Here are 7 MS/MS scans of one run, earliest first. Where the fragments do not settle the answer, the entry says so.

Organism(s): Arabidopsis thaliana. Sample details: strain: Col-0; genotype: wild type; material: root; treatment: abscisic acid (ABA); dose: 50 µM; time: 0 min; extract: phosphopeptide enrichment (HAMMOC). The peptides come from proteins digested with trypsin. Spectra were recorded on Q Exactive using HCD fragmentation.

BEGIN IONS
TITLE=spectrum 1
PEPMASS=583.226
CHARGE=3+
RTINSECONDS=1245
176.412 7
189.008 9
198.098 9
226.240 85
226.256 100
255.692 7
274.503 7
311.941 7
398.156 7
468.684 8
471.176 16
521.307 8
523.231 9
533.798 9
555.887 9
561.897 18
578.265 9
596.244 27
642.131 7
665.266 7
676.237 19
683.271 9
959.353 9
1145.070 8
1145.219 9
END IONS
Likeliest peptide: HGSAGADSEM[Oxidation]LSM[Oxidation]S[Phospho]QK 0.50; or HGSAGADSEM[Oxidation]LS[Phospho]M[Oxidation]SQK 0.40
Too few site-determining ions to place the modification firmly.
Peak identities under the best match:
y7^2: 468.684
b10-18^2: 471.176
p-64^3: 561.897
y5-98: 578.265
b7: 596.244
b8-18: 665.266
y5: 676.237
b8: 683.271
b10: 959.353

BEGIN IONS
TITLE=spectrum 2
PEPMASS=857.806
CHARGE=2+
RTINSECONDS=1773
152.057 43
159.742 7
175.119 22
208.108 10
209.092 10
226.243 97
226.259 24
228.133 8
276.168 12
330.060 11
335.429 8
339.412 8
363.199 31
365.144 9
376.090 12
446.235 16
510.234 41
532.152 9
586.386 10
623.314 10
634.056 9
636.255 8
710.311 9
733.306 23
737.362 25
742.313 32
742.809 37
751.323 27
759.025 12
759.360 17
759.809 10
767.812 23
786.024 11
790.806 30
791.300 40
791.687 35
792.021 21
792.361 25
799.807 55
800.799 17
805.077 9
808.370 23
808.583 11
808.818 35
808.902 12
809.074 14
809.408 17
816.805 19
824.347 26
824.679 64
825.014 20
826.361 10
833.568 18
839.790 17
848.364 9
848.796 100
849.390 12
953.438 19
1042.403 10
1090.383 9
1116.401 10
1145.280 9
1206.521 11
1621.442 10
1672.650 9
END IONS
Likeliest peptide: QPS[Phospho]SS[Phospho]DSENIM[Oxidation]STR 0.35; or QPS[Phospho]S[Phospho]SDSENIM[Oxidation]STR 0.30; or QPSS[Phospho]S[Phospho]DSENIM[Oxidation]STR 0.30
Too few site-determining ions to place the modification firmly.
Peak identities under the best match:
y1: 175.119
b2-18: 208.108
b2-17: 209.092
y2: 276.168
y3: 363.199
b3-17: 376.090
y4-64: 446.235
y4: 510.234
y5: 623.314
y6: 737.362
p-98^2: 808.818
p-18^2: 848.796
y8: 953.438

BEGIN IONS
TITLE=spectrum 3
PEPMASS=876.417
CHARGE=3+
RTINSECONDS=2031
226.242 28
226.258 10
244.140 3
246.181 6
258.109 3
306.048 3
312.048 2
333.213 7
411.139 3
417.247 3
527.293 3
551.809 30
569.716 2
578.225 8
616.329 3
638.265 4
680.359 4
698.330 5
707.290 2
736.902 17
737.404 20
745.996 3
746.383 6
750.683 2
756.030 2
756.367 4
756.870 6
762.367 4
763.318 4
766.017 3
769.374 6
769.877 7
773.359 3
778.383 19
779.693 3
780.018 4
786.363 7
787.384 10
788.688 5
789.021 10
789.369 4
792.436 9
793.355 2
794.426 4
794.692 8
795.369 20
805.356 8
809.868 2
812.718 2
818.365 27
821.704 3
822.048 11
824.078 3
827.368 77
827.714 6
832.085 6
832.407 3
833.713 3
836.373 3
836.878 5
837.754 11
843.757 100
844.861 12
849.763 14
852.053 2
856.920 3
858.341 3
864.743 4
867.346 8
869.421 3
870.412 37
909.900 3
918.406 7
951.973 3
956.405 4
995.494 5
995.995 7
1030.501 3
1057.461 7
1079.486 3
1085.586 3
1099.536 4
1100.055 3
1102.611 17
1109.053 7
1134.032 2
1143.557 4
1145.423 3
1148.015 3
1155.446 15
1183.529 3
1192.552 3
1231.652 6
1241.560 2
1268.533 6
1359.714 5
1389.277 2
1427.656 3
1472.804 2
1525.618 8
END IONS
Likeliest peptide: SRS[Phospho]NLSNNSDIQEPGRPPAGHSVK 0.95
Share of listed intensity explained: 50%; Cleavages seen: 13 of 23
Peak identities:
b2: 244.140
y2: 246.181
internal QE: 258.109
y3: 333.213
b3: 411.139
y5: 527.293
y11^2: 551.809
b10-17^2: 569.716
b10^2: 578.225
y12^2: 616.329
b5: 638.265
y13^2: 680.359
b6-18: 707.290
y14^2: 736.902
y14^2 isotope: 737.404
b13^2: 763.318
y8: 792.436
y22^3: 795.369
p-98^3: 843.757
b16-98^2: 869.421
p-18^3: 870.412
b16-17^2: 909.900
b16^2: 918.406
y18^2: 951.973
y19^2: 995.494
y19^2 isotope: 995.995
b20-98^2: 1030.501
b10-98: 1057.461
b20^2: 1079.486
y11-17: 1085.586
y21-18^2: 1100.055
y11: 1102.611
y21^2: 1109.053
y22-98^2: 1143.557
b21^2: 1148.015
b10: 1155.446
y22^2: 1192.552
y12: 1231.652
b11: 1268.533
y13: 1359.714
b13-98: 1427.656
y14: 1472.804
b13: 1525.618

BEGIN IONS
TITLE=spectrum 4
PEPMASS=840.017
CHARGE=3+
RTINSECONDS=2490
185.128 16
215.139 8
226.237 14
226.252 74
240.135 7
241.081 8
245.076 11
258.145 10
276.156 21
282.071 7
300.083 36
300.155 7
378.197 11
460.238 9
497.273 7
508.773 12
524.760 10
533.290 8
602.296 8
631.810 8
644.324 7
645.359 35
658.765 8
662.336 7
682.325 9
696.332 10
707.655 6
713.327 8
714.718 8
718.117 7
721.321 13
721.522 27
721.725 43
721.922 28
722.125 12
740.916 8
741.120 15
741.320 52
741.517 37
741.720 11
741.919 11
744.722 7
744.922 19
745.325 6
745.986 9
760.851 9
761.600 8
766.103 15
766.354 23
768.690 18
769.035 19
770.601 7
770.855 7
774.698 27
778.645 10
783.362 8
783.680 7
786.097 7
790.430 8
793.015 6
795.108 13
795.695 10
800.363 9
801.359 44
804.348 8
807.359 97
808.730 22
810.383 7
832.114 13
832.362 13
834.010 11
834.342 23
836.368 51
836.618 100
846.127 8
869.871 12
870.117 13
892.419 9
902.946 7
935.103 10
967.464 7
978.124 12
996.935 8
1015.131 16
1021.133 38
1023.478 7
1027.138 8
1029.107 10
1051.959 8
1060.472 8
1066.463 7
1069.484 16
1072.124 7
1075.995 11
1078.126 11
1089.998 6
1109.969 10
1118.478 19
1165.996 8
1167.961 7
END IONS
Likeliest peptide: AIDEESLHTS[Phospho]S[Phospho]GDNEKPAVSSGK 0.15; or AIDEES[Phospho]LHTS[Phospho]SGDNEKPAVSSGK 0.15; or AIDEES[Phospho]LHTSS[Phospho]GDNEKPAVSSGK 0.10; or AIDEESLHT[Phospho]S[Phospho]SGDNEKPAVSSGK 0.10; or something unlisted 0.50
Too few site-determining ions to place the modification firmly.
Peak identities under the best match:
b2: 185.128
b3: 300.155
y4: 378.197
y5-17: 460.238
y10^2: 508.773
y7: 645.359
y21^3: 778.645
p-98^3: 807.359
p-18^3: 834.010
p-17^3: 834.342
y21-98^2: 1118.478

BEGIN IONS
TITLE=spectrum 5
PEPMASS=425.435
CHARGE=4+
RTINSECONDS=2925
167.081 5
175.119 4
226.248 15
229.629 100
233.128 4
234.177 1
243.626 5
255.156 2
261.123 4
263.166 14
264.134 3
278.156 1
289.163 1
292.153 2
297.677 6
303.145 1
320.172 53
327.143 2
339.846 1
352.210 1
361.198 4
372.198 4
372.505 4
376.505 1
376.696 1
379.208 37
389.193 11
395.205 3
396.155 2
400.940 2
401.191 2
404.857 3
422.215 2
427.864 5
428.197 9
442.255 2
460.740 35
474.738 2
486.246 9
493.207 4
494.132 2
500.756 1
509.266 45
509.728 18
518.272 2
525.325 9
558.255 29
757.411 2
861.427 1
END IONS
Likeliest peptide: RYS[Phospho]PPYYS[Phospho]PPRR 0.99
Share of listed intensity explained: 65%; Cleavages seen: 7 of 11
Peak identities:
y1: 175.119
internal PY-28: 233.128
b4-98^2: 243.626
internal PY: 261.123
y4^2: 263.166
b5-98^2: 292.153
y5-98^2: 297.677
b2-17: 303.145
b2: 320.172
y8^3: 372.505
y6-98^2: 379.208
b3-98: 389.193
p-98^4: 400.940
p-98^4 isotope: 401.191
y9^3: 404.857
y6^2: 428.197
y7-98^2: 460.740
b4-98: 486.246
internal YYS[Phospho]: 494.132
y8-98^2: 509.266
y7^2: 509.728
y4: 525.325
y8^2: 558.255
y6-98: 757.411

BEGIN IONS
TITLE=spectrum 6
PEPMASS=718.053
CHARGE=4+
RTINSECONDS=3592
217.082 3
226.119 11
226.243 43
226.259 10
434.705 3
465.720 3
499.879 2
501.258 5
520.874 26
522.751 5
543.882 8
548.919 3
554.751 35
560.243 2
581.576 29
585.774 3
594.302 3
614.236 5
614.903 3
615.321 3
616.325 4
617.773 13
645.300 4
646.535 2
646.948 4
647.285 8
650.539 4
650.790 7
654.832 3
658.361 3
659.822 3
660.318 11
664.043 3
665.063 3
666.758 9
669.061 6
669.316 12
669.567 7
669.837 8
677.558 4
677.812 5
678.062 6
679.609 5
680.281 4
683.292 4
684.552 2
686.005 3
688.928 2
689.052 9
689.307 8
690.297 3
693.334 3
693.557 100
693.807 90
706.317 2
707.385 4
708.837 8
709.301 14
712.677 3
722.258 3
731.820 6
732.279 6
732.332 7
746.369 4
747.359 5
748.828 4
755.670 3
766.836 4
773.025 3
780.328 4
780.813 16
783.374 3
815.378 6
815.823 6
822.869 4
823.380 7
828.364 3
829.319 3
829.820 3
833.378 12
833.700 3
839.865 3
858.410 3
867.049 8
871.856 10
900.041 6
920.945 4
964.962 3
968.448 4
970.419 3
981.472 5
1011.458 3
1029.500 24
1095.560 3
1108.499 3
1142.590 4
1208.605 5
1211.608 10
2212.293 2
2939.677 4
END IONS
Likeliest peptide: TATSFHSTPVLS[Phospho]PMGS[Phospho]PPHSHSSM[Oxidation]GR 0.90
Share of listed intensity explained: 50%; Cleavages seen: 11 of 25
Peak identities:
b9^2: 465.720
y14^3: 520.874
y10-64^2: 522.751
y10^2: 554.751
y16^3: 614.236
y12-98^2: 617.773
b6: 645.300
b13-98^2: 654.832
y12^2: 666.758
y18^3: 679.609
y13-98^2: 683.292
y6: 690.297
p-98^4: 693.557
p-98^4 isotope: 693.807
y14-98^2: 731.820
y13^2: 732.279
b7: 732.332
y14^2: 780.813
b8-18: 815.378
b8: 833.378
y16-98^2: 871.856
b10: 1029.500
y10: 1108.499
b11: 1142.590
b12-98: 1211.608

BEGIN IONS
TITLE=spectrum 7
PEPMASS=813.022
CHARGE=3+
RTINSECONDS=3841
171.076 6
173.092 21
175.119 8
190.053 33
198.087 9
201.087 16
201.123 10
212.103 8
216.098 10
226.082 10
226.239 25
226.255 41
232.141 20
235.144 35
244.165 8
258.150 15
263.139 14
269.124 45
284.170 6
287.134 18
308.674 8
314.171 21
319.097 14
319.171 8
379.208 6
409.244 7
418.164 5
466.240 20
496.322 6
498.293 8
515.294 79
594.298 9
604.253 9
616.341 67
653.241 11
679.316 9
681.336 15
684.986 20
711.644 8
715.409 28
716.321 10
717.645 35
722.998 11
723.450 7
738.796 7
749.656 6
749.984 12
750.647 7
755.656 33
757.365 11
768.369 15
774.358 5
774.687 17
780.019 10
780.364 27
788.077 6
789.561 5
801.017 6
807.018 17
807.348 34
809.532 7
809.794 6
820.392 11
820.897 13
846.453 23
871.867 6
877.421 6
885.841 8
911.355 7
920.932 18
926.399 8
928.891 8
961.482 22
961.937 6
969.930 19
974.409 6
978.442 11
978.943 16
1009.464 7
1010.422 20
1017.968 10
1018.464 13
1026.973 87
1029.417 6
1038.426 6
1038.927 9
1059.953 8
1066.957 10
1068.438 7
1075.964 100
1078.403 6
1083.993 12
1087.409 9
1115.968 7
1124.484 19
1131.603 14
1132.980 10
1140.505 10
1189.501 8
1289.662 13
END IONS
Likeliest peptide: ATNPDSNGS[Phospho]SHGTGLDMVTPVSGR 0.60; or ATNPDSNGSS[Phospho]HGTGLDMVTPVSGR 0.30; or ATNPDSNGSSHGT[Phospho]GLDMVTPVSGR 0.10
Too few site-determining ions to place the modification firmly.
Peak identities under the best match:
b2: 173.092
y1: 175.119
internal TN-18: 198.087
internal VT: 201.123
internal NP: 212.103
internal TN: 216.098
y2: 232.141
y5^2: 258.150
b3-18: 269.124
b3: 287.134
y6^2: 308.674
y3: 319.171
y5: 515.294
y6: 616.341
y7: 715.409
y21^3: 717.645
b15^2: 738.796
y22^3: 755.656
y15^2: 757.365
p-98^3: 780.364
p-18^3: 807.018
p-17^3: 807.348
y17-98^2: 820.392
y17-98^2 isotope: 820.897
y8: 846.453
y18-98^2: 877.421
b18^2: 911.355
y19-98^2: 920.932
y18^2: 926.399
y9: 961.482
y19^2: 969.930
y20-98^2: 978.442
y20-98^2 isotope: 978.943
b20^2: 1010.422
y21-98^2: 1026.973
b21^2: 1059.953
y21-18^2: 1066.957
y21^2: 1075.964
y22-98^2: 1083.993
y22-17^2: 1124.484
y11: 1131.603
y22^2: 1132.980
y13: 1289.662